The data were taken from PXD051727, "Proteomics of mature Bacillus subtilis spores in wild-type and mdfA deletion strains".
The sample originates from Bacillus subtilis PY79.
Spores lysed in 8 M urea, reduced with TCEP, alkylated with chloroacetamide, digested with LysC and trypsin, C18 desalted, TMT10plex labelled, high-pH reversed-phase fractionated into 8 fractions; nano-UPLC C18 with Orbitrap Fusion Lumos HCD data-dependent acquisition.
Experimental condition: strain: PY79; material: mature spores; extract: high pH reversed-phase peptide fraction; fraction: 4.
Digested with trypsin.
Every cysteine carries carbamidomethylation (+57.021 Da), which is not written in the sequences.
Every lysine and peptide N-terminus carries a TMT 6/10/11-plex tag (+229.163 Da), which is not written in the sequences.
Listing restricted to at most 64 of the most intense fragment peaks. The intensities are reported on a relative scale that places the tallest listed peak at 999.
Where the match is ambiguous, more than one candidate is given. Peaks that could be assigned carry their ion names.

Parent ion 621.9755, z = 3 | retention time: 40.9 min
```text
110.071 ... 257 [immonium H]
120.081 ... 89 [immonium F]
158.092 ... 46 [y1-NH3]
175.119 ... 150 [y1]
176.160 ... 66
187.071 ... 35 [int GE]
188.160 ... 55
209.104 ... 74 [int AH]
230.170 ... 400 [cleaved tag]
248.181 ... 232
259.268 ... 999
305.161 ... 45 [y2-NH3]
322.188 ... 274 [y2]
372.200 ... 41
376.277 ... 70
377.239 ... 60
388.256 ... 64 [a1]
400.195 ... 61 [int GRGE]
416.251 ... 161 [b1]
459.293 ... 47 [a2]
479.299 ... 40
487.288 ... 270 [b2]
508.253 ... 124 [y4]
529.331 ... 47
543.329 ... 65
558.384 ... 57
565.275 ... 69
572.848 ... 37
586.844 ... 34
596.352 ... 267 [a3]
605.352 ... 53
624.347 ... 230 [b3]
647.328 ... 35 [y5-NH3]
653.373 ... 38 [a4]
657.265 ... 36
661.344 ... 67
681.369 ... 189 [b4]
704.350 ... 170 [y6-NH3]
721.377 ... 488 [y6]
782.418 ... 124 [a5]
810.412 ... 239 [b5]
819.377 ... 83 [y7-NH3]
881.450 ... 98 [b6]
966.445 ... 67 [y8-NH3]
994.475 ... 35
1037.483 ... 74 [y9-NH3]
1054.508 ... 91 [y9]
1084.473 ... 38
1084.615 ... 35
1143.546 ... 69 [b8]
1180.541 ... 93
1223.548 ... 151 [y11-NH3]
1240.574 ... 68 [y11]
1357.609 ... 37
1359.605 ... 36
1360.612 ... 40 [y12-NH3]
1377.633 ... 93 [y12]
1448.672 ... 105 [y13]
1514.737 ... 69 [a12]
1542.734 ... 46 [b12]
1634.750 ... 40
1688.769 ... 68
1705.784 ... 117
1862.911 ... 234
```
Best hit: WAHGEAFDGRGEFR
Probability correct: 99%
Close rivals: none in contention
Molecular formula: C81[13C]4H119N24[15N]O23
Monoisotopic mass: 1862.9015 Da
Bond coverage: 10 of 13
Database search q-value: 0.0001
Protein: Uncharacterized protein YjqC (yjqC, O34423)
Residues: 234-247
Protein's organism: Bacillus subtilis
Neutral mass: 1862.905 Da